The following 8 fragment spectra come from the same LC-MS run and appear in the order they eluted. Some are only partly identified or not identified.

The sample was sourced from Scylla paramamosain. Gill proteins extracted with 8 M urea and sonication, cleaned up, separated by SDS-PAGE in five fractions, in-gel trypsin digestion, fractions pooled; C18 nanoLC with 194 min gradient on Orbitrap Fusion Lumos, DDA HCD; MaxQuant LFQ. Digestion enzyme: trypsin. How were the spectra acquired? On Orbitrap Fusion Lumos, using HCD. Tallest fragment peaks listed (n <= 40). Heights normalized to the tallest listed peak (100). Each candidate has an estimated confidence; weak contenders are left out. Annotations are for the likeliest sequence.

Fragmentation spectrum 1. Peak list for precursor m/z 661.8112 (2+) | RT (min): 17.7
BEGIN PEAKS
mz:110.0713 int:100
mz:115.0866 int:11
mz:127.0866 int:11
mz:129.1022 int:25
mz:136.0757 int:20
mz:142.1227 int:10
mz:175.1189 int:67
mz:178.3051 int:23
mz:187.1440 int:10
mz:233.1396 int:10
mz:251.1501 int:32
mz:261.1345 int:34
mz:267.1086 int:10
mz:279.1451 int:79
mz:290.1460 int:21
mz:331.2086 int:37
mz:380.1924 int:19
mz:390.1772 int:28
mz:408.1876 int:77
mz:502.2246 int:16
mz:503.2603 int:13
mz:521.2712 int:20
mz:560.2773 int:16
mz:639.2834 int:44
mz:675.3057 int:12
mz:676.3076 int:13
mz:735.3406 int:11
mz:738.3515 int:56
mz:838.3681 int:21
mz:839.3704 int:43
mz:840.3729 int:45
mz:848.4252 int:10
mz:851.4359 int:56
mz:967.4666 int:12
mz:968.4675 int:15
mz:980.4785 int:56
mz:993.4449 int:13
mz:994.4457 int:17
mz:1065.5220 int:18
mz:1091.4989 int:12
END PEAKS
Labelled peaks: 110.07 is imm H, 175.12 is y1, 251.15 is a2, 261.13 is b2-H2O, 267.11 is int HE, 279.15 is b2, 290.15 is y2, 380.19 is a3, 390.18 is b3-H2O, 408.19 is b3, 502.22 is y4-CH4SO, 503.26 is b4-H2O, 521.27 is b4, 639.28 is y5-CH4SO, 738.35 is y6-CH4SO, 851.44 is y7-CH4SO, 980.48 is y8-CH4SO
Sequence: (+27.99)-IHEIVHM(+15.99)EDR
Posterior probability: 0.80
Runners-up: anything else (confidence 0.20)

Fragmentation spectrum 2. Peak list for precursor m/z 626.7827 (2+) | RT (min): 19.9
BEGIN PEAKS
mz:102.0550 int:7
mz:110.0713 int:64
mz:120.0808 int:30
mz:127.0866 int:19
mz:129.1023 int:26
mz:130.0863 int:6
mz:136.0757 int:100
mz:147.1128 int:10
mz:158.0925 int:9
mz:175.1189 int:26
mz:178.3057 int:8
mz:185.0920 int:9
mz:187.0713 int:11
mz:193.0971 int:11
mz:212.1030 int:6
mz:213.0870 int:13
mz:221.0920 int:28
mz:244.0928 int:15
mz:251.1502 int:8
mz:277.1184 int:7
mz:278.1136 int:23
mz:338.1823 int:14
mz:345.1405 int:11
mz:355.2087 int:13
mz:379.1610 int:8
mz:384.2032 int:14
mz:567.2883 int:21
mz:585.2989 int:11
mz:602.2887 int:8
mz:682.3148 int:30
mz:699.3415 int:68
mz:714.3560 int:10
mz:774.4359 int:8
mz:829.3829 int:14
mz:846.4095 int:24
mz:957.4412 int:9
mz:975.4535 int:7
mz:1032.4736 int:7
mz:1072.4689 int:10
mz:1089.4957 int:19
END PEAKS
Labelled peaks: 102.06 is imm E, 120.08 is imm F, 136.08 is imm Y, 185.09 is int PD-CO, 187.07 is int GE, 193.10 is a2, 213.09 is int PD, 221.09 is b2, 244.09 is int GGE, 277.12 is int EF, 278.11 is b3, 345.14 is y3, 355.21 is int PTR, 567.29 is int PTRPD, 602.29 is y5, 682.31 is y6-NH3, 699.34 is y6, 829.38 is y7-NH3, 846.41 is y7, 957.44 is y8-H2O, 975.45 is y8, 1032.47 is y9, 1072.47 is y10-NH3, 1089.50 is y10
Sequence: YGGEFPTRPDN
Posterior probability: 0.99

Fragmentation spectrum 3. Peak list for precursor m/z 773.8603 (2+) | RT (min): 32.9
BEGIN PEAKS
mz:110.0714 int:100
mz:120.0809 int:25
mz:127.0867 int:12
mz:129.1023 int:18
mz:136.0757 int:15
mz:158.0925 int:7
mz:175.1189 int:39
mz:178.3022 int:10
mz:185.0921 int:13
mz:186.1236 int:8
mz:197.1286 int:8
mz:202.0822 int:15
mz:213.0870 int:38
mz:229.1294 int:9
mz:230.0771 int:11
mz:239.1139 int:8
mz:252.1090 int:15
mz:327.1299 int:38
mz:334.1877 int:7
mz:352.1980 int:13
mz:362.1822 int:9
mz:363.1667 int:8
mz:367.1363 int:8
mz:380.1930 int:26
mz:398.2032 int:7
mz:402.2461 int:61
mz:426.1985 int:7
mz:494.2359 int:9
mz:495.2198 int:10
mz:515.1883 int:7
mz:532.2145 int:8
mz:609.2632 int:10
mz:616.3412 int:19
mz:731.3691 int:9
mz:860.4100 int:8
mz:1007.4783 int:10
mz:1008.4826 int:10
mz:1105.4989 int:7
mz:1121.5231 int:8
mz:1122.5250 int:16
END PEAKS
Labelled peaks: 120.08 is imm F, 158.09 is y1-NH3, 175.12 is y1, 185.09 is a2, 202.08 is int DN-CO, 213.09 is b2, 229.13 is y2-NH3, 230.08 is int DN, 327.13 is b3, 398.20 is a4, 402.25 is y4, 426.20 is b4, 616.34 is y6, 731.37 is y7, 860.41 is y8, 1007.48 is y9, 1008.48 is y9 isotope, 1121.52 is y10
Sequence: PDNVNFEDVDGVAR
Posterior probability: 0.99

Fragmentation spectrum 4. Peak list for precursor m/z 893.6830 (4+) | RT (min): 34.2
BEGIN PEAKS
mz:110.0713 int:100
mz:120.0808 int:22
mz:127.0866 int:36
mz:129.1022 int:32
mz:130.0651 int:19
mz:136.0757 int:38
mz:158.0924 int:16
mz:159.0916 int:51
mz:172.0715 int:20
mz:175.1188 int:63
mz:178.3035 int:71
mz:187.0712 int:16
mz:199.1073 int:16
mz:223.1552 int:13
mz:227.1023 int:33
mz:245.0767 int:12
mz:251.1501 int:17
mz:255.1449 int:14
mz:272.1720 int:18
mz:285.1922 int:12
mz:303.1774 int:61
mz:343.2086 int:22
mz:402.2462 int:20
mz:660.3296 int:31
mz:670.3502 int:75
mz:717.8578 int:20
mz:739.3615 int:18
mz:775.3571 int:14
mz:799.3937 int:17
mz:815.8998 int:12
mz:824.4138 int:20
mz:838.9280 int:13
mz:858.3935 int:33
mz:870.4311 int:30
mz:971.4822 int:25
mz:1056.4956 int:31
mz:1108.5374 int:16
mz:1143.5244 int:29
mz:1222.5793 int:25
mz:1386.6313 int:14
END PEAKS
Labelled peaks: 110.07 is imm H, 129.10 is a1, 158.09 is y1-NH3, 159.09 is imm W, 175.12 is y1, 187.07 is int GE, 199.11 is int PT, 227.10 is int PE, 255.14 is y2-NH3, 272.17 is y2, 285.19 is b2, 343.21 is y3, 670.35 is y6, 739.36 is b13++, 799.39 is y7, 815.90 is b15-NH3++, 824.41 is b15++, 870.43 is y8, 1056.50 is y10, 1143.52 is y11, 1386.63 is y13
Sequence: (+43.01)-IKVEAHNDRGEANVAAPEIQGWSGEAEPTEAPR
Posterior probability: 0.20
Runners-up: IK(+43.01)VEAHNDRGEANVAAPEIQGWSGEAEPTEAPR (confidence 0.20); anything else (confidence 0.60)

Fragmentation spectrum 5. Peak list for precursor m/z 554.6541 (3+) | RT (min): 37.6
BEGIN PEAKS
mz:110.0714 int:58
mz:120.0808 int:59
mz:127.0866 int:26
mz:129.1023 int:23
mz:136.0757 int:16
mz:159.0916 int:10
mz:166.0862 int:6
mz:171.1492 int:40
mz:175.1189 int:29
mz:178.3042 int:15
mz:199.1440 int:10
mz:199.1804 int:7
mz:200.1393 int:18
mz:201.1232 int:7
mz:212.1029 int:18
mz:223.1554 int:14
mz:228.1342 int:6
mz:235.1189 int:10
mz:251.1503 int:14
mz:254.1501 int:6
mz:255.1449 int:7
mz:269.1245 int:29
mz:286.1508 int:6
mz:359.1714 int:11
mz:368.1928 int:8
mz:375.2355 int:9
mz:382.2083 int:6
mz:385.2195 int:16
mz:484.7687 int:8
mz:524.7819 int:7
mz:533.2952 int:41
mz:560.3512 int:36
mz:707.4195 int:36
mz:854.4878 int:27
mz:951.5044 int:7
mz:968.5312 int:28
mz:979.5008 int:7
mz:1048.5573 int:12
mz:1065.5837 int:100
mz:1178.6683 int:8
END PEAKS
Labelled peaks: 120.08 is imm F, 171.15 is a2, 175.12 is y1, 199.14 is b2, 200.14 is int NL-CO, 201.12 is int TV, 212.10 is int PN, 228.13 is int NL, 286.15 is int K(+43.01)N, 359.17 is int PNF, 375.24 is y3, 385.22 is int VK(+43.01)N, 484.77 is y8++, 524.78 is y9-NH3++, 533.30 is y9++, 560.35 is y5, 707.42 is y6, 854.49 is y7, 951.50 is y8-NH3, 968.53 is y8, 1048.56 is y9-NH3, 1065.58 is y9, 1178.67 is y10
Sequence: VVK(+43.01)NLPNFFGKTVR
Posterior probability: 0.90

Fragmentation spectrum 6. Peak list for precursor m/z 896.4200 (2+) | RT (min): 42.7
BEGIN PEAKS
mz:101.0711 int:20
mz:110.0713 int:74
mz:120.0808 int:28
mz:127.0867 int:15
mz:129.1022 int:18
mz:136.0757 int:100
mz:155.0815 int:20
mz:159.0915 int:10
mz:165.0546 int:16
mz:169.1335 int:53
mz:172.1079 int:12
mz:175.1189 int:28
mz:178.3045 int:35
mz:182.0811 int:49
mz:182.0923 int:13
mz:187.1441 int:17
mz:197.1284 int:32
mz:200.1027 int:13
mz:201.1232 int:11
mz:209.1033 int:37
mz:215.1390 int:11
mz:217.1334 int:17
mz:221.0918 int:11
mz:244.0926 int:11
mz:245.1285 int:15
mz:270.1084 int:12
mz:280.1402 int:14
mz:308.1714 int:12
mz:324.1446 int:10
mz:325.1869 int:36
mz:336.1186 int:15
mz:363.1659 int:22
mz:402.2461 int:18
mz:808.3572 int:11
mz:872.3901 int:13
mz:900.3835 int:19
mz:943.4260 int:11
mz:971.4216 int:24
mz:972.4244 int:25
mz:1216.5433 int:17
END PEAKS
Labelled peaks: 101.07 is imm Q, 110.07 is imm H, 120.08 is imm F, 136.08 is imm Y, 182.08 is y1, 221.09 is b2, 280.14 is int AHA, 308.17 is int VAH, 325.19 is int PVQ, 336.12 is b3, 363.17 is y3-H2O, 872.39 is a8, 900.38 is b8, 943.43 is a9, 971.42 is b9, 972.42 is b9 isotope
Sequence: YGDQEVAHAPFPVQAY
Posterior probability: 0.80
Runners-up: anything else (confidence 0.20)

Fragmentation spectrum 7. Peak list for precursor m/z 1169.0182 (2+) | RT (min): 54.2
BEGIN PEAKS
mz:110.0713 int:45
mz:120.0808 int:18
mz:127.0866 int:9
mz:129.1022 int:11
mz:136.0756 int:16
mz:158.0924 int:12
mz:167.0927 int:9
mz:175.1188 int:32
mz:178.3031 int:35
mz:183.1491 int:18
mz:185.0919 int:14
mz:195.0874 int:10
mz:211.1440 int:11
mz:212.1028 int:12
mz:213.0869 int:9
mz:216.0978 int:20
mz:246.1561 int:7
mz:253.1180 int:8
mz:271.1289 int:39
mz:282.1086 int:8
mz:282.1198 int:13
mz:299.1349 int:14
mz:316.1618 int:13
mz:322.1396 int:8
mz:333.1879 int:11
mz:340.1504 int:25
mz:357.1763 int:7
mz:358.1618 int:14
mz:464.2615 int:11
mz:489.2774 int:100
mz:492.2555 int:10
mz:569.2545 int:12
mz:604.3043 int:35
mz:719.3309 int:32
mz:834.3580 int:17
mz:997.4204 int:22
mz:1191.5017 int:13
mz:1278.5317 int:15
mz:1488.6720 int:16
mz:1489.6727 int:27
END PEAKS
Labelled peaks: 110.07 is imm H, 120.08 is imm F, 136.08 is imm Y, 158.09 is y1-NH3, 167.09 is int GH-CO, 175.12 is y1, 183.15 is int PL-CO, 185.09 is int DP-CO, 195.09 is int GH, 211.14 is int PL, 213.09 is int DP, 216.10 is int SQ, 246.16 is y2, 253.12 is b2-H2O, 271.13 is b2, 282.12 is int SGH, 316.16 is y3-NH3, 333.19 is y3, 340.15 is b3-H2O, 358.16 is b3, 489.28 is y5, 492.26 is int PLSGH, 569.25 is b5-H2O, 604.30 is y6, 719.33 is y7, 834.36 is y8, 997.42 is y9, 1191.50 is y11, 1278.53 is y12, 1488.67 is y14, 1489.67 is y14 isotope
Sequence: (+27.99)-ELSQTFDPLSGHYDDDGVSAR
Posterior probability: 0.85
Runners-up: anything else (confidence 0.15)
Source protein: Tyrosinase copper-binding domain-containing protein (O3P69_015327, A0AAW0T3R8)
Protein's organism: Scylla paramamosain

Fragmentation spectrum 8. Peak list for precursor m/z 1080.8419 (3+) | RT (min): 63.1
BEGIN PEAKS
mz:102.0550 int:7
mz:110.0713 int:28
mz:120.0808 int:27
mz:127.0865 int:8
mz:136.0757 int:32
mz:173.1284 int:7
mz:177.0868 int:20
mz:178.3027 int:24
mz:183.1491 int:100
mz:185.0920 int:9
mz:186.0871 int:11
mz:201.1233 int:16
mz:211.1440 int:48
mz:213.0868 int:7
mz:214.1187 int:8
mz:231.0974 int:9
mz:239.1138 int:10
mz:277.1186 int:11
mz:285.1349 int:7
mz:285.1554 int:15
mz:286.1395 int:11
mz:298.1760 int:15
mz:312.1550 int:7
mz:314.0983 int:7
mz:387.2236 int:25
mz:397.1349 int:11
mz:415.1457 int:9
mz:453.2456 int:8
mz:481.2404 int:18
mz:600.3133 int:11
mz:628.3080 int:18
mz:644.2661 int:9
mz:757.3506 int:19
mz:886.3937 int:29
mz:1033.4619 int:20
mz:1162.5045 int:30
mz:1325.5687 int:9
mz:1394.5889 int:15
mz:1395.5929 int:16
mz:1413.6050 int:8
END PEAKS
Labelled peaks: 102.06 is imm E, 110.07 is imm H, 120.08 is imm F, 136.08 is imm Y, 173.13 is int SL-CO, 177.09 is y2, 183.15 is int PI-CO, 186.09 is int NA, 201.12 is int SL, 211.14 is int PI, 213.09 is int ET-H2O, 214.12 is int VN, 231.10 is int ET, 239.11 is int TH, 277.12 is int FE, 285.13 is int HF, 285.16 is int VNA, 286.14 is int AVD, 298.18 is int PIS, 312.16 is int DVP, 387.22 is y4, 453.25 is a4, 481.24 is b4, 600.31 is a5, 628.31 is b5, 757.35 is b6, 886.39 is b7, 1033.46 is b8, 1162.50 is b9, 1325.57 is b10, 1394.59 is b11-H2O, 1395.59 is b11-H2O isotope
Sequence: LETHFEEFEYSLVNAVDDTTEVADVPISA
Posterior probability: 0.90
Source protein: Hemocyanin subunit 1 (A0A0U1ZVT9)
Protein's organism: Scylla paramamosain